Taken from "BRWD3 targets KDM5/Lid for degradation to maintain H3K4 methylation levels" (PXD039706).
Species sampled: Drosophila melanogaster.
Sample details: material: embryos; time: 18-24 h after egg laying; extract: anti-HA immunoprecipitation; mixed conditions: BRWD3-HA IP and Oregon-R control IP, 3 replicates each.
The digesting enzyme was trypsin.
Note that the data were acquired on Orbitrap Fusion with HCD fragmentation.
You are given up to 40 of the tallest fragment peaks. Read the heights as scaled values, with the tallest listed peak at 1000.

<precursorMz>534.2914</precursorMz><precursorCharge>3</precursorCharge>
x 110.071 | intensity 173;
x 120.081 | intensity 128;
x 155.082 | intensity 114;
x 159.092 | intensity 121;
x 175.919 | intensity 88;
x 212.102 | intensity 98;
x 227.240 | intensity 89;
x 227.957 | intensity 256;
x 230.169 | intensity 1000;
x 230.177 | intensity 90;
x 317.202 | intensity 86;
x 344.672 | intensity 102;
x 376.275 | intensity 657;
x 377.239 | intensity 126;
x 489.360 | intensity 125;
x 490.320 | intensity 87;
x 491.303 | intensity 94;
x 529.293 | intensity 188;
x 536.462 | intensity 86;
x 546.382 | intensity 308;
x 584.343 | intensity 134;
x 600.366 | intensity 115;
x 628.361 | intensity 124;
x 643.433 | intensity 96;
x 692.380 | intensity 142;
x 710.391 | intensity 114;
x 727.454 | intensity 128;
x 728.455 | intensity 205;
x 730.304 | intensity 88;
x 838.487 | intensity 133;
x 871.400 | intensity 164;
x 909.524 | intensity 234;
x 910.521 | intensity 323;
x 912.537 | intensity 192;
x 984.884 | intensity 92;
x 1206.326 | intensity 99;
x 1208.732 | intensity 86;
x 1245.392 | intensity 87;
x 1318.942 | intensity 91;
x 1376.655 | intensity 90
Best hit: (+229.16)-FYTDDSPGIK(+229.16) (prob. 99%)
Precursor mass error: -1.7 ppm
Cleavages seen: 6 of 9
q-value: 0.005
Protein match: Protein transport protein Sec61 subunit beta (Sec61beta, Q7JZN0)
Residues: 62-71
Taxon: Drosophila melanogaster
Precursor neutral mass: 1599.852 Da
Fragment assignments:
120.081  immonium F
230.169  cleaved tag
376.275  y1
377.239  b1
489.360  y2
546.382  y3
643.433  y4
871.400  b5